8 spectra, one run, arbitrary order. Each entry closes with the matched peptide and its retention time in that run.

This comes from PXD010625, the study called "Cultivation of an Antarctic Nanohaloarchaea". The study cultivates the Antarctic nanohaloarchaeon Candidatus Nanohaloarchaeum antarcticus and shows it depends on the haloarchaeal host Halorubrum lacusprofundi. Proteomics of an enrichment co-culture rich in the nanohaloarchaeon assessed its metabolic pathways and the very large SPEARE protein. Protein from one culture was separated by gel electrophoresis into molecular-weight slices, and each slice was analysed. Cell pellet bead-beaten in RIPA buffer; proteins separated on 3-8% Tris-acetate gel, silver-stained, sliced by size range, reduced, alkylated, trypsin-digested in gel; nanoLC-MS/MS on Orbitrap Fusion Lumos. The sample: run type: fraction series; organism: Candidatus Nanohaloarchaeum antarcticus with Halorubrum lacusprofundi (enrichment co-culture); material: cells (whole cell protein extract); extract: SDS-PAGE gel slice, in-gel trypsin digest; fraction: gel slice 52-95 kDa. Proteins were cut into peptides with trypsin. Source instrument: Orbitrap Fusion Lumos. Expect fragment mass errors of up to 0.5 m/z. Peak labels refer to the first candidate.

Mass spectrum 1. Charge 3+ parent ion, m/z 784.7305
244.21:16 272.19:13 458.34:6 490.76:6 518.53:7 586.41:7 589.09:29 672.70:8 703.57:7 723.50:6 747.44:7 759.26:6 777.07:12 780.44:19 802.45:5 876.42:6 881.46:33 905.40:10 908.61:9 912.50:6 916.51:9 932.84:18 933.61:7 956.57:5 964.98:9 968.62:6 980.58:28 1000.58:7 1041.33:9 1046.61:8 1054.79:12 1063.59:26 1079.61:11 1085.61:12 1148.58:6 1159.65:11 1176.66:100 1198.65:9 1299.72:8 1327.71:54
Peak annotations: 272.19 [y2 +PR] | 458.34 [y4 +GE] | 586.41 [y5 +Q] | 723.50 [y6 +H] | 780.44 [y7 +G] | 881.46 [y8 +T] | 980.58 [y9 +V] | 490.76 [y9++] | 1079.61 [y10 +V] | 932.84 [y17++] | 1054.79 [y19++ +NE] | 703.57 [y19+++] | 802.45 [b7] | 916.51 [b8 +N] | 1063.59 [b9 +F] | 1041.33 [b19++] | 589.09 [y11++ or b10++] | 1159.65 [y11-NH3 or b10-NH3] | 1176.66 [y11 or b10]
Match: IMNEGKENFLPVVTGHQGEPR
Chance of being right: 0.99
Elution time: 30.0 minutes

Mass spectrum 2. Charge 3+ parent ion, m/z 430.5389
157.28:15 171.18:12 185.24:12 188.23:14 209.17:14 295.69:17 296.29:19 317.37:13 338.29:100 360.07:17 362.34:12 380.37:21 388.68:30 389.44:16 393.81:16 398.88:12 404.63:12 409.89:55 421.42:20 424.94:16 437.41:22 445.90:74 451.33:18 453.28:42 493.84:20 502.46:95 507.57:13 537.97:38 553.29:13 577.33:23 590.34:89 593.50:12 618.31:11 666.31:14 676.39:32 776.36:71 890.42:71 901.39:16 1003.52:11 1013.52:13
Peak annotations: 338.29 [y2 +YR] | 453.28 [y3 +D] | 590.34 [y4 +H] | 295.69 [y4++] | 776.36 [y5 +W] | 388.68 [y5++] | 890.42 [y6 +N] | 445.90 [y6++] | 1003.52 [y7 +L] | 502.46 [y7++] | 537.97 [y8++ +A] | 188.23 [a2] | 424.94 [prec-H2O+++]
Match: NTALNWHDYR
Chance of being right: 0.99
Elution time: 27.6 minutes

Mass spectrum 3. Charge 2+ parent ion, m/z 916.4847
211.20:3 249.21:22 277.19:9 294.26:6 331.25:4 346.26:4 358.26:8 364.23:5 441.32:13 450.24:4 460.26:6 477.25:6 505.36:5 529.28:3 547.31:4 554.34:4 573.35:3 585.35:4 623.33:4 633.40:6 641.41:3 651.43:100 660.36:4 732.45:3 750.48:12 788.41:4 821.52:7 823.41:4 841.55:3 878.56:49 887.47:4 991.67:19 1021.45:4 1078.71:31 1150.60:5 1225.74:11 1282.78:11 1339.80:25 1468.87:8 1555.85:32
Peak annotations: 294.26 [y2 +FK] | 441.32 [y3 +F] | 554.34 [y4 +L] | 651.43 [y5 +P] | 750.48 [y6 +V] | 821.52 [y7 +A] | 878.56 [y8 +G] | 991.67 [y9 +I] | 1078.71 [y10 +S] | 1225.74 [y11 +F] | 1282.78 [y12 +G] | 1339.80 [y13 +G] | 1468.87 [y14 +E] | 1555.85 [y15 +S] | 277.19 [b2 +YI] | 364.23 [b3 +S] | 841.55 [b8] | 633.40 [y5-H2O] | 732.45 [y6-H2O] | 346.26 [b3-H2O] | 823.41 [b8-H2O] | 249.21 [a2]
Match: YISEGGFSIGAVPLFFK
Chance of being right: 0.99
Elution time: 43.0 minutes

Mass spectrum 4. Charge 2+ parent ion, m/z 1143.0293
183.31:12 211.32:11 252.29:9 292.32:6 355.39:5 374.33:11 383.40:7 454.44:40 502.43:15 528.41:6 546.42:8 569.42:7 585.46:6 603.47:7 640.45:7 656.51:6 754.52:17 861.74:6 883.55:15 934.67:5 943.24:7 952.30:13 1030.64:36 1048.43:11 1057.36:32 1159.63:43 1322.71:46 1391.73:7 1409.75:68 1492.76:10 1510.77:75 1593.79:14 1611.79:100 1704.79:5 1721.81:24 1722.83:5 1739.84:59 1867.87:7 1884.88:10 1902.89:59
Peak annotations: 454.44 [y4] | 569.42 [y5 +D] | 640.45 [y6 +A] | 754.52 [y7 +N] | 883.55 [y8 +E] | 1030.64 [y9 +F] | 1159.63 [y10 +E] | 1322.71 [y11 +Y] | 1409.75 [y12 +S] | 1510.77 [y13 +T] | 1611.79 [y14 +T] | 1739.84 [y15 +Q] | 1902.89 [y16 +Y] | 952.30 [y16++] | 1057.36 [y18++ +PI] | 383.40 [b4] | 546.42 [b5 +Y] | 1391.73 [y12-H2O] | 1492.76 [y13-H2O] | 1593.79 [y14-H2O] | 1721.81 [y15-H2O] | 861.74 [y15-H2O++] | 1884.88 [y16-H2O] | 943.24 [y16-H2O++] | 252.29 [b3-H2O] | 528.41 [b5-H2O] | 656.51 [b6-H2O] | 355.39 [a4]
Match: ATPIYQTTSYEFENADHAAR
Chance of being right: 0.99
Elution time: 30.3 minutes

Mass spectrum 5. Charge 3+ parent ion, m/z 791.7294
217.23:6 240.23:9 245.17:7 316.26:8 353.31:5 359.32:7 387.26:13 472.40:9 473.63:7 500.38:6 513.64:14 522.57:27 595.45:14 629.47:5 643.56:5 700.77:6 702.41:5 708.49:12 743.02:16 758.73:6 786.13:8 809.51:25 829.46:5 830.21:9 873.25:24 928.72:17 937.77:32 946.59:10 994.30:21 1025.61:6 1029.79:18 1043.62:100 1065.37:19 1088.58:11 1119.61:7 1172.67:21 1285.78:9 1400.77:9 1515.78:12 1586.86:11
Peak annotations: 595.45 [y5] | 708.49 [y6 +I] | 809.51 [y7 +T] | 946.59 [y8 +H] | 1043.62 [y9 +P] | 522.57 [y9++] | 1172.67 [y10 +E] | 1285.78 [y11 +L] | 643.56 [y11++] | 1400.77 [y12 +D] | 700.77 [y12++] | 1515.78 [y13 +D] | 758.73 [y13++] | 1586.86 [y14 +A] | 829.46 [y15++ +A] | 873.25 [y16++ +S] | 937.77 [y17++ +E] | 994.30 [y18++ +I] | 1029.79 [y19++ +A] | 1065.37 [y20++ +A] | 743.02 [y21+++ +P] | 245.17 [b2 +FP] | 316.26 [b3 +A] | 387.26 [b4 +A] | 500.38 [b5 +I] | 629.47 [b6 +E] | 1088.58 [b11] | 1025.61 [y9-H2O] | 928.72 [y17-H2O++] | 217.23 [a2] | 359.32 [a4] | 472.40 [a5] | 786.13 [prec-H2O+++]
Match: FPAAIESAADDLEPHTIATFTR
Chance of being right: 0.99
Elution time: 36.6 minutes

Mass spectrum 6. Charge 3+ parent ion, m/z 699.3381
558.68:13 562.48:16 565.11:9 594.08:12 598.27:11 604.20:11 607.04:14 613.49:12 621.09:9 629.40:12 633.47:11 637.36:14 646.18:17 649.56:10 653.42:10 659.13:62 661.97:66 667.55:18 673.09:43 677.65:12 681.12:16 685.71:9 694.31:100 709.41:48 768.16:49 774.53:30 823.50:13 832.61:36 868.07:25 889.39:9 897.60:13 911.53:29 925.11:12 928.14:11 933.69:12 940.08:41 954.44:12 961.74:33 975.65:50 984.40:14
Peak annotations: 562.48 [y6] | 774.53 [y8 +PD] | 889.39 [y9 +D] | 637.36 [y12++ +VER] | 694.31 [y14++ +GG] | 709.41 [b7] | 823.50 [b9 +GG] | 661.97 [b13++] | 768.16 [b15++ +PD] | 832.61 [b16++ +E] | 868.07 [b17++ +A] | 911.53 [b18++ +S] | 940.08 [b19++ +G] | 975.65 [b20++ +A]
Match: RVSGPPDGGVERDPDEASGAK
Chance of being right: 0.99
Elution time: 21.9 minutes

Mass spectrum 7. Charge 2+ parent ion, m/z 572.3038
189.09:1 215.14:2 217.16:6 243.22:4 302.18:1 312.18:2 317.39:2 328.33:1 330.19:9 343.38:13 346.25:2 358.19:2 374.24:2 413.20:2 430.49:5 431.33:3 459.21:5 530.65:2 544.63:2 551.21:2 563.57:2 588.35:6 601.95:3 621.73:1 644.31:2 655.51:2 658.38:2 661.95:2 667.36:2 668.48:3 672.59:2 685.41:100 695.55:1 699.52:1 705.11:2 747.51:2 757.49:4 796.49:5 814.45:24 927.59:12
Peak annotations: 430.49 [y4] | 588.35 [y6 +GT] | 685.41 [y7 +P] | 343.38 [y7++] | 814.45 [y8 +E] | 927.59 [y9 +I] | 217.16 [b2 +TD] | 330.19 [b3 +I] | 459.21 [b4 +E] | 667.36 [y7-H2O] | 668.48 [y7-NH3] | 796.49 [y8-H2O]
Match: TDIEPGTLAAR
Chance of being right: 0.99
Elution time: 27.3 minutes

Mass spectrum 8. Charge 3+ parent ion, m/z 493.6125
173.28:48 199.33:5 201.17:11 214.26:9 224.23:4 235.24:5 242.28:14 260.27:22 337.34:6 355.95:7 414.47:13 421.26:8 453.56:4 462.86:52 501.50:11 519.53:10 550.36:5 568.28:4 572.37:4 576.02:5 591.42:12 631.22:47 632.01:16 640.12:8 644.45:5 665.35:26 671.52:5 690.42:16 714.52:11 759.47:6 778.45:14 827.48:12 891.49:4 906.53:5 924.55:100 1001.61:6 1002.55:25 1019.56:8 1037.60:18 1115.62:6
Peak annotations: 260.27 [y2 +IK] | 591.42 [y5 +TDD] | 690.42 [y6 +V] | 827.48 [y7 +H] | 414.47 [y7++] | 924.55 [y8 +P] | 462.86 [y8++] | 1037.60 [y9 +I] | 519.53 [y9++] | 576.02 [y10++ +I] | 640.12 [y11++ +Q] | 201.17 [b2 +TV] | 242.28 [y2-H2O] | 906.53 [y8-H2O] | 1019.56 [y9-H2O] | 173.28 [a2]
Match: TVQIIPHVTDDIK
Chance of being right: 0.99
Elution time: 31.1 minutes